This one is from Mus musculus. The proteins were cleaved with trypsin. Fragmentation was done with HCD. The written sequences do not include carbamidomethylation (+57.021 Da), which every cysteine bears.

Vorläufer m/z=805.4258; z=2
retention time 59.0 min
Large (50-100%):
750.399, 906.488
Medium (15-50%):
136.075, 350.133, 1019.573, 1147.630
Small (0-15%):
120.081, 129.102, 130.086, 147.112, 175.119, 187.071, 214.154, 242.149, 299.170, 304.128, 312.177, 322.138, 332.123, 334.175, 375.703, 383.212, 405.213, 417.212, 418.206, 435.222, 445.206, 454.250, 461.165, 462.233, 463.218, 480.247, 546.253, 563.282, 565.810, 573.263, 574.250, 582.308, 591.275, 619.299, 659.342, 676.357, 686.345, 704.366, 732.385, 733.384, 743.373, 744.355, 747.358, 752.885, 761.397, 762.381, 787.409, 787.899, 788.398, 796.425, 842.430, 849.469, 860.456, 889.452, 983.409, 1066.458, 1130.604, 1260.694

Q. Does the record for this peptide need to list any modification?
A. None.

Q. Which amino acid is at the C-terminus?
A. Arginine (R)

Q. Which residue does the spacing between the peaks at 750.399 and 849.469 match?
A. That is a gap of 99.070, so it matches valine (V) (residue mass 99.068).

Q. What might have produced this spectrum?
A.
1. EGYLQIGVPAQAAHR (confidence 99%)

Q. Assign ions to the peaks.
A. {"175.119": "y1", "312.177": "y2", "383.212": "y3", "454.250": "y4", "582.308": "y5", "750.399": "y7", "375.703": "y7++", "849.469": "y8", "906.488": "y9", "1019.573": "y10", "1147.630": "y11", "187.071": "b2", "350.133": "b3", "463.218": "b4", "591.275": "b5", "704.366": "b6", "860.456": "b8", "1130.604": "y11-NH3", "565.810": "y11-NH3++", "732.385": "y14-NH3++", "332.123": "b3-H2O", "445.206": "b4-H2O", "573.263": "b5-H2O", "574.250": "b5-NH3", "686.345": "b6-H2O", "743.373": "b7-H2O", "744.355": "b7-NH3", "322.138": "a3", "435.222": "a4", "563.282": "a5", "796.425": "precursor-H2O++", "214.154": "internal LQ-CO", "242.149": "internal LQ", "299.170": "internal QIG", "334.175": "internal GYL", "405.213": "internal YLQ", "462.233": "internal GYLQ", "136.075": "imm. Y"}

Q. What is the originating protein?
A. Liver carboxylesterase 1 (Ces1, Q8VCC2), residues 522 to 536.